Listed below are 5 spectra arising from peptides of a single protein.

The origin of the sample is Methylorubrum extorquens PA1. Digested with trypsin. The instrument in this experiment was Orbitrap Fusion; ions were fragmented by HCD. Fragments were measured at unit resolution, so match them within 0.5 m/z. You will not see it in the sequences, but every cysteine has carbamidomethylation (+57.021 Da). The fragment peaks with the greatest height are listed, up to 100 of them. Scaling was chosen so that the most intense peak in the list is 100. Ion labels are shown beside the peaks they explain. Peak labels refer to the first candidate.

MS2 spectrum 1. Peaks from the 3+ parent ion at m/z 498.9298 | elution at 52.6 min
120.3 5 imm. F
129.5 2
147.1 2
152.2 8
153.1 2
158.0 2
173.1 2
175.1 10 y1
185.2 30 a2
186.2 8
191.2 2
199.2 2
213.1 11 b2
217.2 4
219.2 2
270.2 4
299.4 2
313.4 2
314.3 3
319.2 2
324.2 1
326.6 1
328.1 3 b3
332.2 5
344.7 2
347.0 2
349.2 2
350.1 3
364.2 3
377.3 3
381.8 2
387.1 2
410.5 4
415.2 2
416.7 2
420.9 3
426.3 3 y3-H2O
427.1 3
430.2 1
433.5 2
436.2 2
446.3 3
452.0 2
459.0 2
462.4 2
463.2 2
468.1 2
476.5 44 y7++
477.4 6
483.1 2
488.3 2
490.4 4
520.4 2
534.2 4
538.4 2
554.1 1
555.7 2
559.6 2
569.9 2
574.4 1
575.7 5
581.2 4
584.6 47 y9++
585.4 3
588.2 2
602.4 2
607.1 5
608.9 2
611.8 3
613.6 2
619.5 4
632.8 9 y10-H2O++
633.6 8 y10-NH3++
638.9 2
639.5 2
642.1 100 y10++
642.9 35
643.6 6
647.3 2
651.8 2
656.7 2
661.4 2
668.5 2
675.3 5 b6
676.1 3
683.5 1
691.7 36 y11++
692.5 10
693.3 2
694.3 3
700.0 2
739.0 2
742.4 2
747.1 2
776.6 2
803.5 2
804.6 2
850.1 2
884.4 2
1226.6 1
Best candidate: LVDTDMQTFIRR [0.99]

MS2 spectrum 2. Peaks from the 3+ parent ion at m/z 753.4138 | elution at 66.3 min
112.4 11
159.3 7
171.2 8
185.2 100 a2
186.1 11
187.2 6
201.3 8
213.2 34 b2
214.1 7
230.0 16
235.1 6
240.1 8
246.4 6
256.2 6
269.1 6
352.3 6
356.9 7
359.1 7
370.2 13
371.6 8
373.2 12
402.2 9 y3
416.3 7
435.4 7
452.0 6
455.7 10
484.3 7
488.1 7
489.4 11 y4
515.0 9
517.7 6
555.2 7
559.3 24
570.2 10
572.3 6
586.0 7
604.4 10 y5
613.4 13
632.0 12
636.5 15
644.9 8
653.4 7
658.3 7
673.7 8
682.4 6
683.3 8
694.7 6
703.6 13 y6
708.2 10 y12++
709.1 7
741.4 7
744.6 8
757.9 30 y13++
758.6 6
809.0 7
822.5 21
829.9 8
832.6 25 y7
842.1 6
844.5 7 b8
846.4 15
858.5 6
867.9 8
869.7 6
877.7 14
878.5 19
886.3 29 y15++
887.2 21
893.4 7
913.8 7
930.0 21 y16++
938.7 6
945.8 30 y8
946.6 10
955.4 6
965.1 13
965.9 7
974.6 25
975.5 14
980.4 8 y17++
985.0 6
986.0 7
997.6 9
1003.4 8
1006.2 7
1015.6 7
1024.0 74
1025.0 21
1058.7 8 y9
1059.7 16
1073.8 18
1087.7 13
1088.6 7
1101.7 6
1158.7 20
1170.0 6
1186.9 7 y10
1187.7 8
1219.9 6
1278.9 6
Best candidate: IVSTSQEVEVQILEVDSVKR [0.99]

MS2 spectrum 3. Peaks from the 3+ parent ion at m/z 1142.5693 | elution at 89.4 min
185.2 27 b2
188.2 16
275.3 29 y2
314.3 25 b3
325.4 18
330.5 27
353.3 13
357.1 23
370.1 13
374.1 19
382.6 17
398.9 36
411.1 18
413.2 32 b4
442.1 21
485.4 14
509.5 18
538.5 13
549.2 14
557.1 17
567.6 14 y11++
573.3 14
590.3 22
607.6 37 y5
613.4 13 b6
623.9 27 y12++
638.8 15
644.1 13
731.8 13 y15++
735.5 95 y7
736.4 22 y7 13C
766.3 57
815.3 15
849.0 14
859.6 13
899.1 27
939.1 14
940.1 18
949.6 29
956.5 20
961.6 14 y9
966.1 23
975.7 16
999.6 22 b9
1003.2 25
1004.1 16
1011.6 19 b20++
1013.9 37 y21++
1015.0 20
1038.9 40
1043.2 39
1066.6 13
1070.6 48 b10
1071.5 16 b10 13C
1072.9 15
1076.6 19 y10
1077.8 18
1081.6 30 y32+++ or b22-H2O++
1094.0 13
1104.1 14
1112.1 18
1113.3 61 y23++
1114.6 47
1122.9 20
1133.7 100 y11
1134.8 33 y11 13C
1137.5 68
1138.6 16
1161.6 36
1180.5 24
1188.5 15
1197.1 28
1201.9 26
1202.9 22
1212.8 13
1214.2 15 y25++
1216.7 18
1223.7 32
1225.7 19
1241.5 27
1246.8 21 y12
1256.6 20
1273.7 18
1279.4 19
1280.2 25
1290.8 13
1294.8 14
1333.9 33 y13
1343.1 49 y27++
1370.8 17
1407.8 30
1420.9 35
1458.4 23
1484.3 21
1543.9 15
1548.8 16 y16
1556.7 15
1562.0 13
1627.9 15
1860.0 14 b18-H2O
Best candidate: ALEVAEEKEAMAQFGSADSGASLGDILGAAFNKK [0.99]

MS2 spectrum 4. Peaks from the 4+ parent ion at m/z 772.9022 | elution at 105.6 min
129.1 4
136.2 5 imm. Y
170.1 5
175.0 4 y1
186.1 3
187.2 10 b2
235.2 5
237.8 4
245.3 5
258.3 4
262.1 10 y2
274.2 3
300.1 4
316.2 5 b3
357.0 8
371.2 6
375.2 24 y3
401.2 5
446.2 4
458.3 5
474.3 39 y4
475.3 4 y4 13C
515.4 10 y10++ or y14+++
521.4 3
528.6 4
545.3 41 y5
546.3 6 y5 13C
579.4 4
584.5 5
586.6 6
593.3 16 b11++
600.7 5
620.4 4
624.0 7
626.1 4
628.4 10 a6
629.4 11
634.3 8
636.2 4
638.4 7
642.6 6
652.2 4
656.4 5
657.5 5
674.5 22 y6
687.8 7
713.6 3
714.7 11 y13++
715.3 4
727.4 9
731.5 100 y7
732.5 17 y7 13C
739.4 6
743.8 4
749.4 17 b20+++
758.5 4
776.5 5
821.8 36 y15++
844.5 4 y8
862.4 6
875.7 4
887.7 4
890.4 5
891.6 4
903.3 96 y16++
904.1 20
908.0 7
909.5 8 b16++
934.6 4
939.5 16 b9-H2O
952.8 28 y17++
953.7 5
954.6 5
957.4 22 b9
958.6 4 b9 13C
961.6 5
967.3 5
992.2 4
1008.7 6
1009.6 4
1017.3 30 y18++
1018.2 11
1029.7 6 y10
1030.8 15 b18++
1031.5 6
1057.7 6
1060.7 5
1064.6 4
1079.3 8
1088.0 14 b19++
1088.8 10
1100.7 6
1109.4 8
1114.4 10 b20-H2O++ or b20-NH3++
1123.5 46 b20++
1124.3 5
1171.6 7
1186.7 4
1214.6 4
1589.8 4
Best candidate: EGELKVGDEVEVYVDRIENALGEAVISR [0.99]

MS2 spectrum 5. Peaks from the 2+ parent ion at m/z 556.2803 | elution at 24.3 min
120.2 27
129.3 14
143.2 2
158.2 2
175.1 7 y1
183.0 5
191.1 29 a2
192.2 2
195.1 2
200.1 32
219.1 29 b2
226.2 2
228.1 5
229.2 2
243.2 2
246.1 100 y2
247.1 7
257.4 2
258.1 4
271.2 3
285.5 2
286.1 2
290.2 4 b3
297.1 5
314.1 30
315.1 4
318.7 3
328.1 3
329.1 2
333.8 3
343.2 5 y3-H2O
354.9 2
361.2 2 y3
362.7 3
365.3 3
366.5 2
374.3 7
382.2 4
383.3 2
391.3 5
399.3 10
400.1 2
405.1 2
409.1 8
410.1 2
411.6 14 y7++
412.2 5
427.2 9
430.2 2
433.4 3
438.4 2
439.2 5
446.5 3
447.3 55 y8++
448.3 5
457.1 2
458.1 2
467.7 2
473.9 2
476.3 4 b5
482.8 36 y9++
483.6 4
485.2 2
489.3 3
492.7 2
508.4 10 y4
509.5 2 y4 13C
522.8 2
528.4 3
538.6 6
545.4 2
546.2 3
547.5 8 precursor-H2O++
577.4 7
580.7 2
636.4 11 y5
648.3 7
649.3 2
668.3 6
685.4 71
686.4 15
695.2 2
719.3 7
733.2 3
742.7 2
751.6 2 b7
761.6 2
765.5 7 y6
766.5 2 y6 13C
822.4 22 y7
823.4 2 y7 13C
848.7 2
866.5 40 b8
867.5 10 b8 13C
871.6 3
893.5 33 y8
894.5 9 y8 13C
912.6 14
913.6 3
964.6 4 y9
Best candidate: FAAGEKFDAR [0.99]

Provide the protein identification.
30S ribosomal protein S1 (rpsA, A0A1S1P200).

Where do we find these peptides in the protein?
EGELKVGDEVEVYVDRIENALGEAVISR (69-96), IVSTSQEVEVQILEVDSVKR (331-350), LVDTDMQTFIRR (479-490), FAAGEKFDAR (505-514), ALEVAEEKEAMAQFGSADSGASLGDILGAAFNKK (531-564).

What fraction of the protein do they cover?
18% coverage, from 104 of 570 residues.